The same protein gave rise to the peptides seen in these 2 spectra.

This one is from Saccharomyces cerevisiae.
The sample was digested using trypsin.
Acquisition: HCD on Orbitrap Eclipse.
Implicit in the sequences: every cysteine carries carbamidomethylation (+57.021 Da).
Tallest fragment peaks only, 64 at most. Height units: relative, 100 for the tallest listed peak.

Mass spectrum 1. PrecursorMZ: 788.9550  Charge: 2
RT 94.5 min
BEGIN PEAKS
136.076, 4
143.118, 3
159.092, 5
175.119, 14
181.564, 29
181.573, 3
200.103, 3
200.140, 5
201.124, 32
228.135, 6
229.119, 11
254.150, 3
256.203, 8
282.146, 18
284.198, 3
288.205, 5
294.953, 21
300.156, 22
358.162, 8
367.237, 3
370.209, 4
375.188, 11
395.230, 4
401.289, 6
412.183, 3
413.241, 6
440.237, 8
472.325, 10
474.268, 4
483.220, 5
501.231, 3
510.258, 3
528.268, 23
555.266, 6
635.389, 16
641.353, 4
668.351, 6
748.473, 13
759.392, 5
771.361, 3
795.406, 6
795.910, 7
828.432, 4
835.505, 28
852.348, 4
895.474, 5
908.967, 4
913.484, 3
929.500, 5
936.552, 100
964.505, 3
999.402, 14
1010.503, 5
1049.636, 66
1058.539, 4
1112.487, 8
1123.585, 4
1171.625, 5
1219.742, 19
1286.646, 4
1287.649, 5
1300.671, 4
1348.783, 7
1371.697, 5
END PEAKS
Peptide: DIEK[Acetyl]ITSLYALIR, 0.99
Interpreted peaks:
BEGIN PEAKS
136.076, 4 Y immonium
143.118, 3 K(ac) immonium
159.092, 5 ?
175.119, 14 y1+
181.564, 29 ?
181.573, 3 ?
200.103, 3 ?
200.140, 5 ?
201.124, 32 a2+
228.135, 6 ?
229.119, 11 b2+
254.150, 3 ?
256.203, 8 K[Acetyl]I-CO internal
282.146, 18 EK[Acetyl]-H2O internal
284.198, 3 K[Acetyl]I internal
288.205, 5 y2+
294.953, 21 ?
300.156, 22 EK[Acetyl] internal
358.162, 8 b3+
367.237, 3 ?
370.209, 4 ?
375.188, 11 ?
395.230, 4 IEK[Acetyl]-H2O internal
401.289, 6 y3+
412.183, 3 ?
413.241, 6 IEK[Acetyl] internal
440.237, 8 ?
472.325, 10 y4+
474.268, 4 ?
483.220, 5 ?
501.231, 3 ?
510.258, 3 b4-H2O+
528.268, 23 b4+
555.266, 6 ?
635.389, 16 y5+
641.353, 4 b5+
668.351, 6 ?
748.473, 13 y6+
759.392, 5 ?
771.361, 3 ?
795.406, 6 ?
795.910, 7 ?
828.432, 4 ?
835.505, 28 y7+
852.348, 4 ?
895.474, 5 ?
908.967, 4 ?
913.484, 3 ?
929.500, 5 ?
936.552, 100 y8+
964.505, 3 ?
999.402, 14 ?
1010.503, 5 ?
1049.636, 66 y9+
1058.539, 4 ?
1112.487, 8 ?
1123.585, 4 ?
1171.625, 5 ?
1219.742, 19 y10+
1286.646, 4 ?
1287.649, 5 ?
1300.671, 4 ?
1348.783, 7 y11+
1371.697, 5 ?
END PEAKS

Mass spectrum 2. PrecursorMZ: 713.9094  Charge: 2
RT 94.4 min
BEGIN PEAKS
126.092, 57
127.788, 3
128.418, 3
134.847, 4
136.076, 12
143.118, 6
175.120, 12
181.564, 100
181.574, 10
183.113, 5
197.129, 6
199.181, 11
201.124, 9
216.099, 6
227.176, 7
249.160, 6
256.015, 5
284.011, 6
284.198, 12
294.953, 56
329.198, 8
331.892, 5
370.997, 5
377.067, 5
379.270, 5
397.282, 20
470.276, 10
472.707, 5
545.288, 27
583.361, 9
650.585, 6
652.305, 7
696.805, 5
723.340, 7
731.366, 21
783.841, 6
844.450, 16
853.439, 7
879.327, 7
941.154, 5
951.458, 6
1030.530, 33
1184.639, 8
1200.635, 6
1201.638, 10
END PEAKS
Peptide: ILK[Acetyl]WLWPLCR, 0.99
Interpreted peaks:
BEGIN PEAKS
126.092, 57 K(ac)-NH3 immonium
127.788, 3 ?
128.418, 3 ?
134.847, 4 ?
136.076, 12 ?
143.118, 6 K(ac) immonium
175.120, 12 y1+
181.564, 100 ?
181.574, 10 ?
183.113, 5 ?
197.129, 6 ?
199.181, 11 a2+
201.124, 9 ?
216.099, 6 ?
227.176, 7 b2+
249.160, 6 ?
256.015, 5 ?
284.011, 6 ?
284.198, 12 ?
294.953, 56 ?
329.198, 8 ?
331.892, 5 ?
370.997, 5 ?
377.067, 5 ?
379.270, 5 b3-H2O+
397.282, 20 b3+
470.276, 10 LK[Acetyl]W internal
472.707, 5 ?
545.288, 27 y4+
583.361, 9 b4+
650.585, 6 ?
652.305, 7 ?
696.805, 5 ?
723.340, 7 ?
731.366, 21 y5+
783.841, 6 ?
844.450, 16 y6+
853.439, 7 ?
879.327, 7 ?
941.154, 5 ?
951.458, 6 ?
1030.530, 33 y7+
1184.639, 8 ?
1200.635, 6 y8+
1201.638, 10 ?
END PEAKS

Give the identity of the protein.
Cell division control protein 53 (CDC53, Q12018).

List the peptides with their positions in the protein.
DIEKITSLYALIR (307-319), ILKWLWPLCR (598-607).

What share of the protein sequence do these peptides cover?
Residues covered: 23; residues in the protein: 815; coverage: 3%.